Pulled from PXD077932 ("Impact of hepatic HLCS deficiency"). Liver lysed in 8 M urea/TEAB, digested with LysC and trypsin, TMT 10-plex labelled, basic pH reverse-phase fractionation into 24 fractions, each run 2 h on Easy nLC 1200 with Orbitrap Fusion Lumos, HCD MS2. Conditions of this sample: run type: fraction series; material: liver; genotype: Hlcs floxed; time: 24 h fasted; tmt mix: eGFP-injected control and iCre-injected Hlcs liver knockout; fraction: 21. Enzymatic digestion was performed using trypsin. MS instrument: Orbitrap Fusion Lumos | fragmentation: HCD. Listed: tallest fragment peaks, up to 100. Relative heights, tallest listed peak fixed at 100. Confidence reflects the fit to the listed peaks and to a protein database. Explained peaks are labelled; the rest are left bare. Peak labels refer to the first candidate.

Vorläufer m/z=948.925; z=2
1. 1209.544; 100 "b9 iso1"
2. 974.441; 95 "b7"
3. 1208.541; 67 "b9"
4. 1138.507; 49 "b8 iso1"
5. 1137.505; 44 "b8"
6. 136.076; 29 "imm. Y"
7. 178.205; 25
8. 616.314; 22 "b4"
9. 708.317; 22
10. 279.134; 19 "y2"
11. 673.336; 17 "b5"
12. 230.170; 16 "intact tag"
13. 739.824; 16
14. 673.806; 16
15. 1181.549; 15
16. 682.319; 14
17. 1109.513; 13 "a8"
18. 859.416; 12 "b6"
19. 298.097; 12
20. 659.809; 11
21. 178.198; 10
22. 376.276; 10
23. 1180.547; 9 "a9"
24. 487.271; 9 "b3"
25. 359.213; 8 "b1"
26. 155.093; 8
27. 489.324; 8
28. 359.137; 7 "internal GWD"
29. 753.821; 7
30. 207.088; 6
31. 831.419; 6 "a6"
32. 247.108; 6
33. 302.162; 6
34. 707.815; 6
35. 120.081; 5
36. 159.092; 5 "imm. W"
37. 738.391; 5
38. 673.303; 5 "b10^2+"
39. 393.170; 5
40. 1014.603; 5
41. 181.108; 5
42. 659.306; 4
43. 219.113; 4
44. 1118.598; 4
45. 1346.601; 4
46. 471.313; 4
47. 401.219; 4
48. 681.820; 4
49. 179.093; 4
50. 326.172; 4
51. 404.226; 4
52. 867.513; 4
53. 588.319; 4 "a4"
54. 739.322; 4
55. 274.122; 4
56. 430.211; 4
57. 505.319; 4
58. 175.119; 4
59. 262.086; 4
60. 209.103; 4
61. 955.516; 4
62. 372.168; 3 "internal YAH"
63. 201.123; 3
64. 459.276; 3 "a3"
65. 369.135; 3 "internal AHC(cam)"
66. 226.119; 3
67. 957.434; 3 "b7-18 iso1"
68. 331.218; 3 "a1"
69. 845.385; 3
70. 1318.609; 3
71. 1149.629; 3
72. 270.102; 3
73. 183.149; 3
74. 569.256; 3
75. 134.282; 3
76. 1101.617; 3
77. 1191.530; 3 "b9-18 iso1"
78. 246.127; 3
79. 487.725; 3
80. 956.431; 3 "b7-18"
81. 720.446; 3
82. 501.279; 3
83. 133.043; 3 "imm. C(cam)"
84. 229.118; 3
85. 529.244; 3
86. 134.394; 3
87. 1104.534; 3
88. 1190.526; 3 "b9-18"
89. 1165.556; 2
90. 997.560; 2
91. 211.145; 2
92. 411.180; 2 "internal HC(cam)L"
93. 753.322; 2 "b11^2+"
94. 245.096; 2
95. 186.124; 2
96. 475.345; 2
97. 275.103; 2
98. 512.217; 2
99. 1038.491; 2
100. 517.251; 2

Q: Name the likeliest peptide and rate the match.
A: (tmt)-EGAEGWDYAHC(cam)LPY
Assignment confidence: secure